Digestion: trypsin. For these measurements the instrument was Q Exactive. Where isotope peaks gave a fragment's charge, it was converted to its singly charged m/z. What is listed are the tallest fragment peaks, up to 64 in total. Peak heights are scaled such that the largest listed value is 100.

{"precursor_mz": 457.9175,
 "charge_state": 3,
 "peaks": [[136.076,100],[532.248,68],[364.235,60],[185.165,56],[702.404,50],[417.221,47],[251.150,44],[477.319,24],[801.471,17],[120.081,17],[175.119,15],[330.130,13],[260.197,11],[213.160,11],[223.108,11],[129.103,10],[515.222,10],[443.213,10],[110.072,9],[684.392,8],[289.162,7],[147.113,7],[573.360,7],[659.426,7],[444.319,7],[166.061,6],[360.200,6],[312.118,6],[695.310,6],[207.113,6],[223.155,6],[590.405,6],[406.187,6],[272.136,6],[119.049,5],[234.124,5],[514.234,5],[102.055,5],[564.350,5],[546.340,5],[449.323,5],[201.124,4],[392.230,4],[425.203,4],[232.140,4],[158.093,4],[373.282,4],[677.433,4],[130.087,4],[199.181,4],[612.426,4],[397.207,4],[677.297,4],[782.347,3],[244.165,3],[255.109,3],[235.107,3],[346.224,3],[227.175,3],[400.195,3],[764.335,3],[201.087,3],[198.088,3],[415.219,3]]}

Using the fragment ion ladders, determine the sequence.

Precursor at m/z 457.9175 and 3+, hence neutral mass 1370.731 Da.

y ions, from the C-terminus, starting at water plus a proton (19.018):
y1 175.119: +156.101 = R
y2 289.162: +114.043 = N
y3 360.200: +71.038 = A
y4 417.221: +57.021 = G
y5 532.248: +115.027 = possibly D
y6 695.310: +163.062 = Y
y7 782.347: +87.037 = S
Mass difference, last y ion to MH+: 589.39 = a stretch of undetermined residues

b series from the N-terminal end, starting value H+ (1.007):
b2 251.150: +250.143 = a mass that would fit H + L/I
b3 364.235: +113.085 = L/I
b4 477.319: +113.084 = L/I
b5 590.405: +113.086 = L/I
b6 677.433: +87.028 = S

Partial sequence: [250.143 Da]LLLSY[115.027 Da]GANR. Each L may be isoleucine.

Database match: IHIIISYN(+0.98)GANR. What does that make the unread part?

IH accounts for the 250.143 gap (calc. 250.143).
N(+0.98) accounts for the 115.027 gap (calc. 115.027).
The peptide's calculated mass is 1370.731 Da.

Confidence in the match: 0.99
Fragment ions: [(136.08, "immonium Y"), (532.25, "y5"), (364.24, "b3"), (417.22, "y4"), (251.15, "b2"), (477.32, "b4"), (175.12, "y1"), (515.22, "y5-NH3"), (110.07, "immonium H"), (289.16, "y2"), (659.43, "b6-H2O"), (360.20, "y3"), (695.31, "y6"), (223.16, "a2"), (590.41, "b5"), (272.14, "y2-NH3"), (449.32, "a4"), (201.12, "IS internal"), (158.09, "y1-NH3"), (677.43, "b6"), (199.18, "II-CO internal"), (782.35, "y7"), (346.22, "b3-H2O"), (227.18, "II internal"), (400.20, "y4-NH3"), (764.34, "y7-H2O")]